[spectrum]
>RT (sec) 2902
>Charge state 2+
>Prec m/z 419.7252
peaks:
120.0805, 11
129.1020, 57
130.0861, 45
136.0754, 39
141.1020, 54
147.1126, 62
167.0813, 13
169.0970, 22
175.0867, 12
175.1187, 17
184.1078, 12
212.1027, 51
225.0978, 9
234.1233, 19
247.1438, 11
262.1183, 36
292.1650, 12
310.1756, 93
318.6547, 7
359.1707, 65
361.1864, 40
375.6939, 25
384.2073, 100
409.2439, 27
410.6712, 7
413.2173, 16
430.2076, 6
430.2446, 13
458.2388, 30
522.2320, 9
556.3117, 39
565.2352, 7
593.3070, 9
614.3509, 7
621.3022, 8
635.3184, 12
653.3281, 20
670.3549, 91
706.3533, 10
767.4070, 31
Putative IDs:
#1 APNFVYK, confident, 99%
Modifications: none | Chemical formula: C41H59N9O10 | Mass error: -3.1 ppm | Cleavages seen: 6 of 6 | Measured neutral mass: 837.436 Da
Fragment assignments: 120.0805 is Imm-F | 129.1020 is y1-18 | 130.0861 is y1-17 | 136.0754 is Imm-Y | 141.1020 is a2 | 147.1126 is y1 | 169.0970 is b2 | 184.1078 is int. PN-28 | 212.1027 is int. PN | 234.1233 is int. NF-28 | 247.1438 is int. FV | 262.1183 is int. NF | 292.1650 is y2-18 | 310.1756 is y2 | 359.1707 is int. PNF | 361.1864 is int. NFV | 375.6939 is y6-17^2 | 384.2073 is y6^2 | 409.2439 is y3 | 430.2076 is b4 | 458.2388 is int. PNFV | 556.3117 is y4 | 621.3022 is int. PNFVY | 653.3281 is y5-17 | 670.3549 is y5 | 767.4070 is y6

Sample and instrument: The sample was prepared from Marchantia polymorpha. The digesting enzyme was trypsin. Recorded with HCD fragmentation (instrument: Orbitrap Exploris 480).